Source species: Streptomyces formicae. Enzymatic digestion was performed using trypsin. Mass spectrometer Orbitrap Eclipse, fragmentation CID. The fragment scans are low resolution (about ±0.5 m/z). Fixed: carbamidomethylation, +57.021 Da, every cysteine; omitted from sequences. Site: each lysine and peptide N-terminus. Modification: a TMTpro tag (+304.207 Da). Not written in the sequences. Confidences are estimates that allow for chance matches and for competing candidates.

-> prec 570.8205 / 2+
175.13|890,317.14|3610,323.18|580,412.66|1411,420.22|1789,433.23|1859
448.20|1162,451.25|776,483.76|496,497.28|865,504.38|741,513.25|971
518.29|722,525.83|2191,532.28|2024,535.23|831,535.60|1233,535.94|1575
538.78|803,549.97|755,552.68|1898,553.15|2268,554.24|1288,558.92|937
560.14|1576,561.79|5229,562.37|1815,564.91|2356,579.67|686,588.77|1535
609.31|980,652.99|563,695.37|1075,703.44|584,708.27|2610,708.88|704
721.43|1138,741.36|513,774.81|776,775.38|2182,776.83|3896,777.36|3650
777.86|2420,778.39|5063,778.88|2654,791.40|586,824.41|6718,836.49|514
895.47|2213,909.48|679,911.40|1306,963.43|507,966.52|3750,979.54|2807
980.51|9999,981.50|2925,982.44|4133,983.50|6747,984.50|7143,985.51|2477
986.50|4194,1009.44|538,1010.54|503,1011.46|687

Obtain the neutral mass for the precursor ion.
First m/z − 1.00728, then × 2: 1139.626 Da.

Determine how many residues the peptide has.
7 residues in total.

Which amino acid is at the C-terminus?
Arginine (R)

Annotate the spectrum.
175.13 y1
317.14 y3
609.31 y5
708.27 y6
433.23 b1
532.28 b2
695.37 b3
824.41 b4
895.47 b5
966.52 b6
504.38 a2
561.79 prec-H2O++

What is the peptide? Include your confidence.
{"QVYEAAR": 0.99}

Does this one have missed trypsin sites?
Zero.

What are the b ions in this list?
b1, b2, b3, b4, b5 and b6.

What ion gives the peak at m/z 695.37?
Peak at m/z 695.37, assigned b3: the first 3 residues (QVY), charge 1+.